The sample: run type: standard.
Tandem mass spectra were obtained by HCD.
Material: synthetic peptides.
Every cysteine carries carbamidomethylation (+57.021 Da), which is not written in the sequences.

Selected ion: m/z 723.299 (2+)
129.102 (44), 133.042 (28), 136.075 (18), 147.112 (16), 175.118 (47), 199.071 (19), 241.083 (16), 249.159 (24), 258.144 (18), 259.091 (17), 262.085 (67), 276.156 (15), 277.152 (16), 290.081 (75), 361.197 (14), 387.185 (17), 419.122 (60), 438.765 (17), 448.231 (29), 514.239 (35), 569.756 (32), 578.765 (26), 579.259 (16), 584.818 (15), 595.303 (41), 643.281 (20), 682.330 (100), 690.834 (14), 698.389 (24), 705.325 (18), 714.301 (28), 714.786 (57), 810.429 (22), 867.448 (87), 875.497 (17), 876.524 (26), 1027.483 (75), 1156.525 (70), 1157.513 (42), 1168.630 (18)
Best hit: CEECGKSFSWR (0.99)
Chemical formula: C60H88N18O20S2; Calculated monoisotopic mass: 1444.5864 Da; Cleavages seen: 10 of 10; Stretches of unproven order: none
What each peak is: a1 at 133.042 | y1 at 175.118 | int. EE-H2O at 241.083 | int. EE at 259.091 | a2 at 262.085 | b2 at 290.081 | y2 at 361.197 | b3 at 419.122 | y3 at 448.231 | y8 2+ at 514.239 | y9-H2O 2+ at 569.756 | y9 2+ at 578.765 | y4 at 595.303 | y10 2+ at 643.281 | y5 at 682.330 | precursor-H2O 2+ at 714.301 | precursor-NH3 2+ at 714.786 | y6 at 810.429 | y7 at 867.448 | y8 at 1027.483 | y9 at 1156.525